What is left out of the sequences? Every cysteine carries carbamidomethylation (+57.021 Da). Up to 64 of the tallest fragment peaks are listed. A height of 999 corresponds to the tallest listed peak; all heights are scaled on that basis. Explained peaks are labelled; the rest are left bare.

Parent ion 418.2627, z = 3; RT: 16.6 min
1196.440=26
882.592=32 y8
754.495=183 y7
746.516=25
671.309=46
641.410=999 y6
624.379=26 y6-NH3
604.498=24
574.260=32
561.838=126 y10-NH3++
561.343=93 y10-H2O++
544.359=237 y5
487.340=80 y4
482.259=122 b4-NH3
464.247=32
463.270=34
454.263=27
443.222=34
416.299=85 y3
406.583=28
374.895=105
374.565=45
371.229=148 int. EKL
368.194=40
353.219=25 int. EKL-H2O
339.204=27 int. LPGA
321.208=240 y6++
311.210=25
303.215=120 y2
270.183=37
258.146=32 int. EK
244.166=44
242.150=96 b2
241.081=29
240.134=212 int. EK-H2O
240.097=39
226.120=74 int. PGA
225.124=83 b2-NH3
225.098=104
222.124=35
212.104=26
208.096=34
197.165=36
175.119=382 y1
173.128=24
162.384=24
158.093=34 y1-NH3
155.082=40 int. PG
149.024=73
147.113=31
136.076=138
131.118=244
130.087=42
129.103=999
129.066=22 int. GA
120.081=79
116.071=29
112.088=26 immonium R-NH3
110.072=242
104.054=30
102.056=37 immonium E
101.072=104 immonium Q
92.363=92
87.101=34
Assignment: LQEKLPGAIKR [0.99]
Modifications: none; Elemental formula: C56H101N17O15; Mass error: -0.0 ppm; Matched intensity: 55%; Bond coverage: 9 of 10; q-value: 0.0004; Source protein: Reticulon (LOC106608589, A0ABM3F2I1); Location: 224-234; Protein's organism: Salmo salar

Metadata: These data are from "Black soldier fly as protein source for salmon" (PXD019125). Sample: Salmo salar. Sample details: material: skin mucus; time: 7 weeks of feeding. The protease here was trypsin. Instrument used: Q Exactive. Fragmentation used: HCD.